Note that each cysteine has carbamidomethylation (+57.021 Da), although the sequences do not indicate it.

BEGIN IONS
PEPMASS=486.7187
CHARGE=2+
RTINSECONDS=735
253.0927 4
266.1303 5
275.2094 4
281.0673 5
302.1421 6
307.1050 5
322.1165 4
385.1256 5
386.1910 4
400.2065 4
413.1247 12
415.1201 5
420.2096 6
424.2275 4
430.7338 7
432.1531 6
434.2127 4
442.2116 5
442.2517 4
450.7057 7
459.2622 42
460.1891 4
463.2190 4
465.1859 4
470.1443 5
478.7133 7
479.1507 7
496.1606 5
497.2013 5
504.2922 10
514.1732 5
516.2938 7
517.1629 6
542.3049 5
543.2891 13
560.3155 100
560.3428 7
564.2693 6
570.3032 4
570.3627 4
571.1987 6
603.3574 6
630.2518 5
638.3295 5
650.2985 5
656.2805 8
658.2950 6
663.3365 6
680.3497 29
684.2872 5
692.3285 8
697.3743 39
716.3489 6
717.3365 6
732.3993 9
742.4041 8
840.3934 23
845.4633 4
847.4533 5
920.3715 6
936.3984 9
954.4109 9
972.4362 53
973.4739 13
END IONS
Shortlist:
1. [+27.9949]-SCHTGINR (75%)
2. S[+27.9949]CHTGINR (15%)
Measured neutral mass: 971.423 Da
Fragment ions (best match): 385.1256 = a(3), 413.1247 = b(3), 459.2622 = y(4), 496.1606 = b(4)-H2O, 514.1732 = b(4), 542.3049 = y(5)-H2O, 543.2891 = y(5)-NH3, 560.3155 = y(5), 571.1987 = b(5), 680.3497 = y(6)-NH3, 697.3743 = y(6), 972.4362 = precursor

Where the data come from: Sample details: extract: PBS wash with protease inhibitors. Digestion of the proteins employed trypsin. The instrument was timsTOF Pro.